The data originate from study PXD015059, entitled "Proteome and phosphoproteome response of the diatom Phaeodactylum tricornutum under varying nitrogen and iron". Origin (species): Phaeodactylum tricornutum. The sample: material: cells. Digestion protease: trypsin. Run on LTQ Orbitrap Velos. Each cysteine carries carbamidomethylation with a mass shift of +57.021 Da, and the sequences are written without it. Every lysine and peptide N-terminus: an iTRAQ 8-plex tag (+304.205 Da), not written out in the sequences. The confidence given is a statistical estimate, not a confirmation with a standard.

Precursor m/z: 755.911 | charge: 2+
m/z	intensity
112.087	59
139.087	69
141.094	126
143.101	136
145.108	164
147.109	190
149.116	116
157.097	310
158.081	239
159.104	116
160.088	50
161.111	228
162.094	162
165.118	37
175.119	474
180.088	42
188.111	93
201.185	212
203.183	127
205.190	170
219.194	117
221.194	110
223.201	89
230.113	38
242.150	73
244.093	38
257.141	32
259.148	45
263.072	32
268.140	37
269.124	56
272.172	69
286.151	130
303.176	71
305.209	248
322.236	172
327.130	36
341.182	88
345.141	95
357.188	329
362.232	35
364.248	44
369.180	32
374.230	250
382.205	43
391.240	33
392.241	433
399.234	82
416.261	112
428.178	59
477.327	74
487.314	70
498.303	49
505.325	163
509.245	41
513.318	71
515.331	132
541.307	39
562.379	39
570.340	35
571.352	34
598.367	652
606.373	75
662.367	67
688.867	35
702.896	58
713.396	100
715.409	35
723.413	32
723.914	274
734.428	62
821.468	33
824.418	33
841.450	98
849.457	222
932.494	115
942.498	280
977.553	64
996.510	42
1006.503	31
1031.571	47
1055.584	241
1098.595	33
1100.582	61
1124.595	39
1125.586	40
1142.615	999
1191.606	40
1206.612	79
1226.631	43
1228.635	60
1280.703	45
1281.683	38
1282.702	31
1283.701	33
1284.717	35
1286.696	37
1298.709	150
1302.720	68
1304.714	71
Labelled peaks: 175.119 y1+, 303.176 y2+, 416.261 y3+, 515.331 y4+, 662.367 y5+, 1006.503 y8+, 392.241 b1+, 505.325 b2+, 606.373 b3+, 734.428 b4+, 849.457 b5+, 996.510 b6+, 286.151 y2-NH3+, 399.234 y3-NH3+, 498.303 y4-NH3+, 598.367 y5-CH4SO+, 713.396 y6-CH4SO+, 841.450 y7-CH4SO+, 942.498 y8-CH4SO+, 1055.584 y9-CH4SO+, 487.314 b2-H2O+, 932.494 b6-CH4SO+, 1031.571 b7-CH4SO+, 1191.606 b8-NH3+, 364.248 a1+, 477.327 a2+, 821.468 a5+, 723.914 precursor-CH4SO++, 327.130 internal-TQD-H2O, 345.141 internal-TQD, 112.087 imm. R-NH3, 305.209 whole tag
Interpretation: SITQDM[Oxidation]VLQR [firm, 99%]
Bonds covered: 9 of 9
Protein: Alternative oxidase (PTTT1_LOCUS6089, A0A8J9S0E9)
Protein positions: 48-57